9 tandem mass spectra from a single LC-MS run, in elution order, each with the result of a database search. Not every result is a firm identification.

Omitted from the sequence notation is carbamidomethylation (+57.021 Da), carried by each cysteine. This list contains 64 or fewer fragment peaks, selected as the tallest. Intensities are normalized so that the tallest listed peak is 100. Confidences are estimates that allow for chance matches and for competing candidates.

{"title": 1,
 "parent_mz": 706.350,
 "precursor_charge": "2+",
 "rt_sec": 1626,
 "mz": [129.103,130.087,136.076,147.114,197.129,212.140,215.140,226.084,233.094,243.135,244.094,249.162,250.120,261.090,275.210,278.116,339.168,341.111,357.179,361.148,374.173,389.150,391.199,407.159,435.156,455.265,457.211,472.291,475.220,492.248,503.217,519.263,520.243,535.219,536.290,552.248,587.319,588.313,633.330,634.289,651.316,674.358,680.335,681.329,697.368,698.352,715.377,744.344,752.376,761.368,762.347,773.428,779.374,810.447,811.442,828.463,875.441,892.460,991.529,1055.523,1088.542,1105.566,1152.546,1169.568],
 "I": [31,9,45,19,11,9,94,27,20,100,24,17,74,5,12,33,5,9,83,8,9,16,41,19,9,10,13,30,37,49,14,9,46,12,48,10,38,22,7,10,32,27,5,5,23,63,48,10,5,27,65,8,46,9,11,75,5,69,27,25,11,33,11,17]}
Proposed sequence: LENYIQDNM[Oxidation]KK
Estimated probability: 99%
Modifications: oxidation on M9 | Share of listed intensity explained: 77% | Organism: Homo sapiens | Measured neutral mass: 1410.685 Da
Annotation: {"y1": 147.114, "y2": 275.210, "y4": 536.290, "y5": 651.316, "y6": 779.374, "y7": 892.460, "y8": 1055.523, "y9": 1169.568, "b2": 243.135, "b3": 357.179, "b4": 520.243, "b5": 633.330, "y1-H2O": 129.103, "y1-NH3": 130.087, "y4-CH4SO": 472.291, "y4-NH3": 519.263, "y5-CH4SO": 587.319, "y5-NH3": 634.289, "y6-CH4SO": 715.377, "y6-NH3": 762.347, "y7-CH4SO": 828.463, "y7-NH3": 875.441, "y8-CH4SO": 991.529, "y9-CH4SO": 1105.566, "y9-NH3": 1152.546, "b3-H2O": 339.168, "b4-NH3": 503.217, "a2": 215.140, "a4": 492.248, "internal EN-H2O": 226.084, "internal EN": 244.094, "internal NY-CO": 250.120, "internal NY": 278.116, "internal ENY-H2O": 389.150, "internal NYI": 391.199, "internal ENY": 407.159, "Y immonium": 136.076}

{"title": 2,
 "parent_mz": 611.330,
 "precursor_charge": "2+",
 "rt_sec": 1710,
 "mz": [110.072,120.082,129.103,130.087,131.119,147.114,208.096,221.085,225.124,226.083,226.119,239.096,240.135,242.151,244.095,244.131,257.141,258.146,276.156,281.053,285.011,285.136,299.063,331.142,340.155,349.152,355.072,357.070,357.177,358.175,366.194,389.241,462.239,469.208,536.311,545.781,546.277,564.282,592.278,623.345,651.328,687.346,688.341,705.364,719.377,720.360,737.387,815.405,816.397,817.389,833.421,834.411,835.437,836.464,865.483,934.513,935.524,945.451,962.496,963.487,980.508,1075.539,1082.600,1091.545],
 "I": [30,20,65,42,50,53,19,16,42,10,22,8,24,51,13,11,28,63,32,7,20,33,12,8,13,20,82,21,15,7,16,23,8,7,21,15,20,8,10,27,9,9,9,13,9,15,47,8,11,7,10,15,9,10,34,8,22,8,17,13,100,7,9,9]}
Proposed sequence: LQDKNSFLEK
Estimated probability: 99%
Modifications: none | Share of listed intensity explained: 61% | Organism: Homo sapiens | Measured neutral mass: 1220.645 Da
Annotation: {"y1": 147.114, "y2": 276.156, "y3": 389.241, "y4": 536.311, "y5": 623.345, "y6": 737.387, "y7": 865.483, "y8": 980.508, "b2": 242.151, "b3": 357.177, "b7": 833.421, "b9": 1075.539, "y1-H2O": 129.103, "y1-NH3": 130.087, "y2-H2O": 258.146, "y6-H2O": 719.377, "y6-NH3": 720.360, "y8-H2O": 962.496, "y8-NH3": 963.487, "y9-NH3": 1091.545, "y9-H2O^2+": 545.781, "y9-NH3^2+": 546.277, "b2-NH3": 225.124, "b3-NH3": 340.155, "b7-H2O": 815.405, "b7-NH3": 816.397, "internal QD": 244.095, "internal DK": 244.131, "internal NSF-H2O": 331.142, "internal NSF": 349.152, "internal DKN": 358.175, "internal NSFL": 462.239, "F immonium": 120.082}

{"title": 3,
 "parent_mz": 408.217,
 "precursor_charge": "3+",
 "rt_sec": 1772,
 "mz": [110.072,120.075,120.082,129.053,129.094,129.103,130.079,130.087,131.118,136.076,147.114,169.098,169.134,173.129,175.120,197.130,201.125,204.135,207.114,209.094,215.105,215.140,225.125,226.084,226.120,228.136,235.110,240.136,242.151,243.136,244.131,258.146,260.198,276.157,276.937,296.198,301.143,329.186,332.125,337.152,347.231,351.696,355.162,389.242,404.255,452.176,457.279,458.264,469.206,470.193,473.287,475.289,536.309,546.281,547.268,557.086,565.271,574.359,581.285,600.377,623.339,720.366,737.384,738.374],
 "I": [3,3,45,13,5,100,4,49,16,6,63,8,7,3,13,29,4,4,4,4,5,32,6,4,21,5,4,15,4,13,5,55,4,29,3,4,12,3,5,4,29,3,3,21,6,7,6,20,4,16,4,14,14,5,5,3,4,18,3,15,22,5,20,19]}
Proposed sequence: LQDKN[Deamidated]SFLEK
Estimated probability: 65%
Runners-up: LQ[Deamidated]DKNSFLEK (35%)
Positional isomers that this scan does not fully resolve.
Organism: Homo sapiens | Measured neutral mass: 1221.629 Da
Annotation (best match): {"y1": 147.114, "y2": 276.157, "y3": 389.242, "y4": 536.309, "y5": 623.339, "y6": 738.374, "b2": 242.151, "b4^2+": 243.136, "y1-H2O": 129.103, "y1-NH3": 130.087, "y2-H2O": 258.146, "y6-H2O": 720.366, "y9-H2O^2+": 546.281, "b2-NH3": 225.125, "a3": 329.186, "internal SF-CO": 207.114, "internal SF": 235.110, "internal DK": 244.131, "F immonium": 120.082}

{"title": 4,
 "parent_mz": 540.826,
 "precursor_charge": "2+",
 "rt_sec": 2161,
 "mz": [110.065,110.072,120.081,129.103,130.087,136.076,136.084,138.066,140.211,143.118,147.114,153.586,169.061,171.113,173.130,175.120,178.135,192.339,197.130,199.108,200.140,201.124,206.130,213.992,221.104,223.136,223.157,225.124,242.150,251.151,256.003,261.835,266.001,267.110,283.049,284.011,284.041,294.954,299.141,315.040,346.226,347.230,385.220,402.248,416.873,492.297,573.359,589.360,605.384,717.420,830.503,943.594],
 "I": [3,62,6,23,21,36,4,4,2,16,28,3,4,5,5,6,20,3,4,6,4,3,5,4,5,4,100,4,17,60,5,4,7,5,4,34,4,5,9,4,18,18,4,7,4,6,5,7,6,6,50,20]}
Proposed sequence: HIIQLQ[Deamidated]SIK
Estimated probability: 99%
Modifications: deamidation on Q6 | Share of listed intensity explained: 65% | Organism: Homo sapiens | Measured neutral mass: 1079.637 Da
Annotation: {"y1": 147.114, "y3": 347.230, "y5": 589.360, "y6": 717.420, "y7": 830.503, "y8": 943.594, "b2": 251.151, "b4": 492.297, "b5": 605.384, "y1-H2O": 129.103, "y1-NH3": 130.087, "b3-H2O": 346.226, "a2": 223.157, "internal SI-CO": 173.130, "internal SI": 201.124, "internal IQ": 242.150, "H immonium": 110.072}

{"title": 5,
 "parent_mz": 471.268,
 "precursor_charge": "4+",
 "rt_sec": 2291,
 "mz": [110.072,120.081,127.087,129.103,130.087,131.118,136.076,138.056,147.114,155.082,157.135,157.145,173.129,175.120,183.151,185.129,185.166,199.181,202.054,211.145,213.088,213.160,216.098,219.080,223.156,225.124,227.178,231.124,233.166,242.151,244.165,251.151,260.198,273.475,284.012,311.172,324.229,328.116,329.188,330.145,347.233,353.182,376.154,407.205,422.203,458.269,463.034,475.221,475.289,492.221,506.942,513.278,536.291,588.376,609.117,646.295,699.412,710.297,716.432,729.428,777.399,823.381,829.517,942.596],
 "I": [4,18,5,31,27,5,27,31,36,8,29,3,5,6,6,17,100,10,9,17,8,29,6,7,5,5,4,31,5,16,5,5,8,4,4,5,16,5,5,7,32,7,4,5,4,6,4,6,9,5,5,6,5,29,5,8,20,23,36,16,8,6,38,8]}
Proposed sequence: VLAM[Oxidation]EDKHIIQLQSIK
Estimated probability: 99%
Modifications: oxidation on M4 | Share of listed intensity explained: 58% | Organism: Homo sapiens | Measured neutral mass: 1881.043 Da
Annotation: {"y1": 147.114, "y2": 260.198, "y3": 347.233, "y4": 475.289, "y5": 588.376, "y6": 716.432, "y7": 829.517, "y8": 942.596, "b2": 213.160, "y1-H2O": 129.103, "y1-NH3": 130.087, "y6-NH3": 699.412, "a2": 185.166, "internal LA-CO": 157.135, "internal LA": 185.129, "internal II-CO": 199.181, "internal QS": 216.098, "internal AM[Oxidation]": 219.080, "internal HI-CO": 223.156, "internal II": 227.178, "internal IQ": 242.151, "internal HI": 251.151, "H immonium": 110.072}

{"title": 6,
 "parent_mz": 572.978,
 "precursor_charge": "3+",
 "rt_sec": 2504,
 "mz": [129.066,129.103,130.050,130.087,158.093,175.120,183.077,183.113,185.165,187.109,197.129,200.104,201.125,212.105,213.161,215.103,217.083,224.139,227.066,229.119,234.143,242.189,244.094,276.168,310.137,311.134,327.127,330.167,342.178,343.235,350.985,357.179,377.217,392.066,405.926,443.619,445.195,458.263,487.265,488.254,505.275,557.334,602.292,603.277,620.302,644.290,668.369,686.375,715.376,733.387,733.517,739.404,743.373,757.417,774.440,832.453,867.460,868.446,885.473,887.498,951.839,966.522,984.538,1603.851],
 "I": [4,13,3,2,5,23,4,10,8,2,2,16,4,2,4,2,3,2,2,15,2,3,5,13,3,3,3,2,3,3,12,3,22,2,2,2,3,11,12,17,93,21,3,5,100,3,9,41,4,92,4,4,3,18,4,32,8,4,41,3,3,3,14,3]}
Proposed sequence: KLTDVEAQVLN[Deamidated]QTTR
Estimated probability: 99%
Modifications: deamidation on N11 | Share of listed intensity explained: 87% | Organism: Homo sapiens | Measured neutral mass: 1715.912 Da
Annotation: {"y1": 175.120, "y2": 276.168, "y3": 377.217, "y4": 505.275, "y5": 620.302, "y6": 733.387, "y7": 832.453, "b2": 242.189, "b3": 343.235, "b4": 458.263, "b5": 557.334, "b6": 686.375, "b7": 757.417, "b8": 885.473, "b9": 984.538, "y1-NH3": 158.093, "y4-H2O": 487.265, "y4-NH3": 488.254, "y5-H2O": 602.292, "y5-NH3": 603.277, "y6-H2O": 715.376, "b6-H2O": 668.369, "b7-H2O": 739.404, "b8-H2O": 867.460, "b8-NH3": 868.446, "b9-H2O": 966.522, "internal VL-CO": 185.165, "internal DV-CO": 187.109, "internal AQ": 200.104, "internal VE-CO": 201.125, "internal VL": 213.161, "internal DV": 215.103, "internal TD": 217.083, "internal VE": 229.119, "internal N[Deamidated]Q": 244.094, "internal LTD": 330.167, "internal LN[Deamidated]Q": 357.179, "internal TDVE": 445.195}

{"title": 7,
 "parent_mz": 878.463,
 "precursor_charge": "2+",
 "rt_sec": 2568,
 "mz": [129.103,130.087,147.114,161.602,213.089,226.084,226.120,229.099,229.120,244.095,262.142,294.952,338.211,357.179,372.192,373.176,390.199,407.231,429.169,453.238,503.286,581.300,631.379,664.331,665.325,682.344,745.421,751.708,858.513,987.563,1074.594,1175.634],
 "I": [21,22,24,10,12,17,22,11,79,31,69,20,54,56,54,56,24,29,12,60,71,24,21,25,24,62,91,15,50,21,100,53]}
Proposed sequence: [Gln->pyro-Glu]-QILDQTSEINKLQDK
Estimated probability: 99%
Modifications: cyclisation to pyroglutamate on the N-terminus | Share of listed intensity explained: 88% | Organism: Homo sapiens | Measured neutral mass: 1754.911 Da
Annotation: {"y1": 147.114, "y2": 262.142, "y3": 390.199, "y4": 503.286, "y5": 631.379, "y6": 745.421, "y7": 858.513, "y8": 987.563, "y9": 1074.594, "y10": 1175.634, "b3": 338.211, "b4": 453.238, "b5": 581.300, "b6": 682.344, "y1-H2O": 129.103, "y1-NH3": 130.087, "y3-H2O": 372.192, "y3-NH3": 373.176, "b6-H2O": 664.331, "b6-NH3": 665.325, "internal LD": 229.120, "internal DQ": 244.095, "internal LDQ": 357.179}

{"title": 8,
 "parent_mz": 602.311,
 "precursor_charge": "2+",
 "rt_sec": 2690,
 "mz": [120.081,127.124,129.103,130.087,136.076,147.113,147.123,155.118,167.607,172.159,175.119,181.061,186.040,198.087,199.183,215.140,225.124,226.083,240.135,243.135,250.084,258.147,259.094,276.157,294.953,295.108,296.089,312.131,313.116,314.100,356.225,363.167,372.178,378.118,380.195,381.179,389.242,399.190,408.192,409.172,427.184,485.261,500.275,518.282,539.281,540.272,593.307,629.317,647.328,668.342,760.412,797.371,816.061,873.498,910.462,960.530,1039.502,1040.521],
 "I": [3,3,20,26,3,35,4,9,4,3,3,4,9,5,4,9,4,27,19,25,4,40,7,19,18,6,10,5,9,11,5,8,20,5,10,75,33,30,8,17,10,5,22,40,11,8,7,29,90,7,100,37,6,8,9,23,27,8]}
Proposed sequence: QN[Deamidated]SIIEELEK
Estimated probability: 95%
Modifications: deamidation on N2 | Share of listed intensity explained: 71% | Organism: Homo sapiens | Measured neutral mass: 1202.607 Da
Annotation: {"y1": 147.113, "y2": 276.157, "y3": 389.242, "y4": 518.282, "y5": 647.328, "y6": 760.412, "y7": 873.498, "y8": 960.530, "y1-H2O": 129.103, "y1-NH3": 130.087, "y2-H2O": 258.147, "y4-H2O": 500.275, "y5-H2O": 629.317, "b2-H2O": 226.083, "b3-H2O": 313.116, "b3-NH3": 314.100, "b4-NH3": 427.184, "b5-H2O": 539.281, "b5-NH3": 540.272, "b7-H2O": 797.371, "b8-H2O": 910.462, "b9-H2O": 1039.502, "parent-H2O^2+": 593.307, "internal IE-CO": 215.140, "internal IE-H2O": 225.124, "internal IE": 243.135, "internal EE": 259.094, "internal IEE": 372.178, "internal IIEE": 485.261}

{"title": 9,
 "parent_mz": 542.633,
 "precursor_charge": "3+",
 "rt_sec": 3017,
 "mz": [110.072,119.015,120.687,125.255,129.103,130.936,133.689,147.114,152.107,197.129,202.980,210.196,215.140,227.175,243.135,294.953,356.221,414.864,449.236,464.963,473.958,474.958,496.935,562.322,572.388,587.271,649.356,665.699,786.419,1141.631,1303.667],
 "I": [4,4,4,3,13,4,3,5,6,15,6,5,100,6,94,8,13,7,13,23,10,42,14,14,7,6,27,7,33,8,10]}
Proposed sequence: LELQ[Deamidated]LLEHSLSTNK
Estimated probability: 95%
Modifications: deamidation on Q4 | Share of listed intensity explained: 64% | Organism: Homo sapiens | Measured neutral mass: 1624.877 Da
Annotation: {"y1": 147.114, "y4": 449.236, "y5": 562.322, "y6": 649.356, "y7": 786.419, "y10": 1141.631, "b2": 243.135, "b3": 356.221, "y1-H2O": 129.103, "a2": 215.140, "internal LL": 227.175, "H immonium": 110.072}

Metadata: The sample derives from Homo sapiens. Cleavage enzyme: trypsin. Fragment ions were generated by HCD.